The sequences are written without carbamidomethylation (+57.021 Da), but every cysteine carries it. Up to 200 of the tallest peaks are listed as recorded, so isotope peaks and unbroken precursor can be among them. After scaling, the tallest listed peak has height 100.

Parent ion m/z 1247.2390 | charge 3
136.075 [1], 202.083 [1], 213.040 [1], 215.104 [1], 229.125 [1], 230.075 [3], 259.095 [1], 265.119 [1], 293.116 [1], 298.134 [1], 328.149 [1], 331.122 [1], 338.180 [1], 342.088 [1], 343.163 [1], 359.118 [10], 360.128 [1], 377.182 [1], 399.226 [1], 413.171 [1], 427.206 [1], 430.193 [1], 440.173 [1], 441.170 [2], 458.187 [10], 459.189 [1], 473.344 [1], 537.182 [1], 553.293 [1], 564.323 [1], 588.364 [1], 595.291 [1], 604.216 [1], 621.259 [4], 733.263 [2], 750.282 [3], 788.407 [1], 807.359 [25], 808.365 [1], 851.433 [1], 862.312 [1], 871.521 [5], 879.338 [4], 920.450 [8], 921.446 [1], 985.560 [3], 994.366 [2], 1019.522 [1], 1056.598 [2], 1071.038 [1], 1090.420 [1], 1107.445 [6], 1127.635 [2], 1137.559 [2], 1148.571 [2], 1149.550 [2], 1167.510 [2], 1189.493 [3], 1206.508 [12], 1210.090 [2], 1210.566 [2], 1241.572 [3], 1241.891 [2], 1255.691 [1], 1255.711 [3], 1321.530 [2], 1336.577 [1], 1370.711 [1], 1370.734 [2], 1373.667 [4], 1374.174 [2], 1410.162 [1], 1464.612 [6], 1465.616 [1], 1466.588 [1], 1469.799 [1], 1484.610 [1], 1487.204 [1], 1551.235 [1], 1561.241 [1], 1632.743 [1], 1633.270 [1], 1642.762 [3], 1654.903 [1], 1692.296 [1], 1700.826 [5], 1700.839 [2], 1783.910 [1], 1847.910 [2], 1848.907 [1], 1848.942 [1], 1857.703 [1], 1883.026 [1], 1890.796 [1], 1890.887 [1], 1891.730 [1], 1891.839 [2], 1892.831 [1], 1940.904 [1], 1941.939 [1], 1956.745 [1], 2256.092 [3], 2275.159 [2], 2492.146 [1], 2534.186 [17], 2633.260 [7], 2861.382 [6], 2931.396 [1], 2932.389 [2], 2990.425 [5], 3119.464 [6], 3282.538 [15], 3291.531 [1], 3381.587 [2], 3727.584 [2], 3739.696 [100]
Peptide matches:
  DNEVYEEDLVDYDEEVENAVDGAAANPSVDVVKK - 99%
Modified residues: none; Chemical formula: C159H243N39O65; Monoisotopic mass: 3738.6908 Da; Precursor error: +1.2 ppm; Explained intensity: 73%; Cleavages seen: 24 of 33; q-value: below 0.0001; Observed mass: 3738.695 Da; Order not shown by the fragments: D1-N2, N18-A19, G22-A23, P27-V29, V31-K34
Matched peaks:
| m/z | ion |
|---|---|
| 136.075 | Y immonium |
| 202.083 | a2 |
| 215.104 | int(VD) |
| 230.075 | b2 |
| 331.122 | a3 |
| 342.088 | b3-NH3 |
| 343.163 | int(NEV) |
| 359.118 | b3 |
| 430.193 | a4 |
| 440.173 | b4-H2O |
| 441.170 | b4-NH3 |
| 458.187 | b4 |
| 459.189 | b4 isotope |
| 473.344 | y4 |
| 537.182 | int(YEED) |
| 564.323 | y11 2+ |
| 588.364 | y5 |
| 604.216 | b5-NH3 |
| 621.259 | b5 |
| 733.263 | b6-NH3 |
| 750.282 | b6 |
| 862.312 | b7-NH3 |
| 871.521 | y8 |
| 879.338 | b7 |
| 985.560 | y9 |
| 994.366 | b8 |
| 1056.598 | y10 |
| 1071.038 | y21 2+ |
| 1090.420 | b9-NH3 |
| 1107.445 | b9 |
| 1127.635 | y11 |
| 1189.493 | b10-NH3 |
| 1206.508 | b10 |
| 1210.090 | y23 2+ |
| 1241.572 | parent-NH3 3+ |
| 1255.691 | y13 |
| 1321.530 | b11 |
| 1370.734 | y14 |
| 1373.667 | y26 2+ |
| 1374.174 | y26 2+ isotope |
| 1466.588 | b12-H2O |
| 1469.799 | y15 |
| 1484.610 | b12 |
| 1487.204 | y28-NH3 2+ |
| 1551.235 | y29-H2O 2+ |
| 1632.743 | y30-H2O 2+ |
| 1633.270 | y30-NH3 2+ |
| 1654.903 | y17 |
| 1783.910 | y18 |
| 1857.703 | b15 |
| 1956.745 | b16 |
| 2256.092 | y22 |
| 2534.186 | y24 |
| 2633.260 | y25 |
| 2861.382 | y27 |
| 2990.425 | y28 |
| 3119.464 | y29 |
| 3282.538 | y30 |
| 3381.587 | y31 |
| 3739.696 | parent |

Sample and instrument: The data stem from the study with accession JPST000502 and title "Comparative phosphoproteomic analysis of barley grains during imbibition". The study asks how after-ripening, which reduces grain dormancy, changes phosphosignaling in barley embryos during water imbibition. Freshly harvested and after-ripened half-grains were imbibed for 0, 1, 3 and 10 h, and the phosphoproteomes of the dissected embryos were compared. The sample: organism: Hordeum vulgare; strain: Golden Promise; material: embryo; extract: phosphopeptide enrichment (HAMMOC, titania). Cleavage enzyme: trypsin. Instrument of acquisition: TripleTOF 5600.